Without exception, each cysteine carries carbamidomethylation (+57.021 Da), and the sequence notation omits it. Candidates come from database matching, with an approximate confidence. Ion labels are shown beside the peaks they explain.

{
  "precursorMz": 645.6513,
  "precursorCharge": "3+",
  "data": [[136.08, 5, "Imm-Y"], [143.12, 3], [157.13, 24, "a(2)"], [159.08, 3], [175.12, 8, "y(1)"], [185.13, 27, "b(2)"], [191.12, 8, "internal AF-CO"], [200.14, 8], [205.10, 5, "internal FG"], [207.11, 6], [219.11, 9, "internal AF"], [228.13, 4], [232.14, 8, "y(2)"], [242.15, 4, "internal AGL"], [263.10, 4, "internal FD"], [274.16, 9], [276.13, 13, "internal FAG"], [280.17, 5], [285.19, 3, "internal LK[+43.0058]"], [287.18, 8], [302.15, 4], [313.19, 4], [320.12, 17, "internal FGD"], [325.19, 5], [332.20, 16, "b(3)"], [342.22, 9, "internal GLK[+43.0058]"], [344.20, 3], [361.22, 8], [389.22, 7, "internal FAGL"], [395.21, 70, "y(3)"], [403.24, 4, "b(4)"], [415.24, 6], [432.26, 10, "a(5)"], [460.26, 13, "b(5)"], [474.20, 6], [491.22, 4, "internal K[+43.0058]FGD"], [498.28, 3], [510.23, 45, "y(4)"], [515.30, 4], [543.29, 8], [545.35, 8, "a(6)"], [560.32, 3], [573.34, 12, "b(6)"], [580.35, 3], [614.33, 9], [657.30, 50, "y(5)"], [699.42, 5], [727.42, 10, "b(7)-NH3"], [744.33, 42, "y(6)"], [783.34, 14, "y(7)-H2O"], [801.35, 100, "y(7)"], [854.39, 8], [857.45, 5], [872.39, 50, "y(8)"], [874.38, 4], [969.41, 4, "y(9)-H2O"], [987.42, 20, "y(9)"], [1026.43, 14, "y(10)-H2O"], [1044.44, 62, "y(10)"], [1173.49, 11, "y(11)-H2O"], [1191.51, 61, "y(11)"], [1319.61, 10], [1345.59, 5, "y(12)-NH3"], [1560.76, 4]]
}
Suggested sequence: LAFAGLK[+43.0058]FGDAGSFDYGR
Confidence: probable, 90%
Other candidates: nothing close
Modifications: carbamylation on K7; Mass error: -0.1 ppm; Backbone bonds with an ion: 16 of 17; Observed mass: 1933.932 Da; Order taken from the database: L1-A2

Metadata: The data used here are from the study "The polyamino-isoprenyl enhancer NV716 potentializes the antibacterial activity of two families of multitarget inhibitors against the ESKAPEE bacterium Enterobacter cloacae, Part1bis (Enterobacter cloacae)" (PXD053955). The sample analysed here came from Enterobacter cloacae. Conditions of this sample: strain: ATCC 23355; material: cell lysate; extract: streptavidin enrichment of click-labelled proteins. The proteins had been digested by trypsin. Acquisition was done on Q Exactive Plus. Multiply charged fragments may be listed at their singly charged m/z, since the data were charge-deconvoluted.